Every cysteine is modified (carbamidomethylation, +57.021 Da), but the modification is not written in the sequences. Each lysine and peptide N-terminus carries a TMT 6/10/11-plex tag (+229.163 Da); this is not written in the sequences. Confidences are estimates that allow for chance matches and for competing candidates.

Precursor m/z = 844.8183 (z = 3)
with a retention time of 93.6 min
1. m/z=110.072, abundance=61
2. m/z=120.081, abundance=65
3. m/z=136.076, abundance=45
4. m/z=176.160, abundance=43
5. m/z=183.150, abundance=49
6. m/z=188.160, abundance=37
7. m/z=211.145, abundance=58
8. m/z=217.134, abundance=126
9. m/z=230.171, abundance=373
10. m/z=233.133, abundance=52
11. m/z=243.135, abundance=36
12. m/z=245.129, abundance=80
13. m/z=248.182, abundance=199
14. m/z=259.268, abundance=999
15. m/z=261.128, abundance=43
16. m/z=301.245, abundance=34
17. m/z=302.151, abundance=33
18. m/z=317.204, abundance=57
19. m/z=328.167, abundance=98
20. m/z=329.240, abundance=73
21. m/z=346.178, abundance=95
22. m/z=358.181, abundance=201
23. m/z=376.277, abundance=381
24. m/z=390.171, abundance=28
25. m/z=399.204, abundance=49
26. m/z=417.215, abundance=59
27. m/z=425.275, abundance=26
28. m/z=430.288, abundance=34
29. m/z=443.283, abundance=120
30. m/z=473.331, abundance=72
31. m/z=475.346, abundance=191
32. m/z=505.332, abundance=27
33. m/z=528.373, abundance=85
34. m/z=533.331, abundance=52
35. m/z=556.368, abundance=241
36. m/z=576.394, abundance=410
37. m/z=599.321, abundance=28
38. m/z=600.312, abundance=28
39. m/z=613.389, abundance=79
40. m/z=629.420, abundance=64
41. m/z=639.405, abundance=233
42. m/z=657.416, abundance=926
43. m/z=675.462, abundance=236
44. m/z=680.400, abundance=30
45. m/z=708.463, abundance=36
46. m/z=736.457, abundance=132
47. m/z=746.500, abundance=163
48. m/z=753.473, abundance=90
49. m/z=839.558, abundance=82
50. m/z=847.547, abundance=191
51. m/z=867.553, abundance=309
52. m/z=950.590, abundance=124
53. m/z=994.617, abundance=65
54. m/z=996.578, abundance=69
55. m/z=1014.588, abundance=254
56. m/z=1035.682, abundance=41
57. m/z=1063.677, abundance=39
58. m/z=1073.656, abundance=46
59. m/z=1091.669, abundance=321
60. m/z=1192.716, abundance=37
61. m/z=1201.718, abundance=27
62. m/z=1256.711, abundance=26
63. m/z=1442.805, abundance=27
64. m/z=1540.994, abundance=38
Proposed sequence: VNLTPIM[Oxidation]IEGQPFTAVTVK (99%)
Modified residues: oxidation on M7; Chemical formula: C110[13C]8H196N24[15N]2O32S; Theoretical neutral mass: 2531.4439 Da; Precursor mass error: -4.3 ppm; Bonds covered: 15 of 18; Source protein: Uncharacterized protein YunC (yunC, O32132); Protein's organism: Bacillus subtilis; Neutral mass: 2531.433 Da; Order not fixed by the main ion series: P5-I6, I8-E9, G10-Q11
Peaks accounted for:
imm. F: 120.081
int(PI-CO): 183.150
int(PI): 211.145
int(PF-CO): 217.134
whole tag: 230.171
int(IM[Oxidation]-CO): 233.133
int(IE): 243.135
int(PF): 245.129
int(IM[Oxidation]): 261.128
a1: 301.245
int(PFT-H2O): 328.167
b1: 329.240
int(PFT): 346.178
int(PIM[Oxidation]): 358.181
y1: 376.277
int(M[Oxidation]IE): 390.171
int(PFTA): 417.215
b2-H2O: 425.275
b2: 443.283
y2: 475.346
a3: 528.373
b3: 556.368
y3: 576.394
int(PIM[Oxidation]IE): 600.312
a4: 629.420
b4-H2O: 639.405
b4: 657.416
y4: 675.462
b5-H2O: 736.457
y5: 746.500
a6: 839.558
y6: 847.547
b6: 867.553
b7-CH4SO: 950.590
y7: 994.617
b7-H2O: 996.578
b7: 1014.588
b8-CH4SO: 1063.677
y8-H2O: 1073.656
y8: 1091.669
b9-CH4SO: 1192.716
y9-H2O: 1201.718
b9: 1256.711

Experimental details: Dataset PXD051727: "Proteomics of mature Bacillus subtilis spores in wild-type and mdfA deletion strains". Organism(s): Bacillus subtilis PY79. Experimental condition: strain: PY79; material: mature spores; extract: high pH reversed-phase peptide fraction; fraction: 7. Digestion: trypsin. The experiment used Orbitrap Fusion as its mass spectrometer.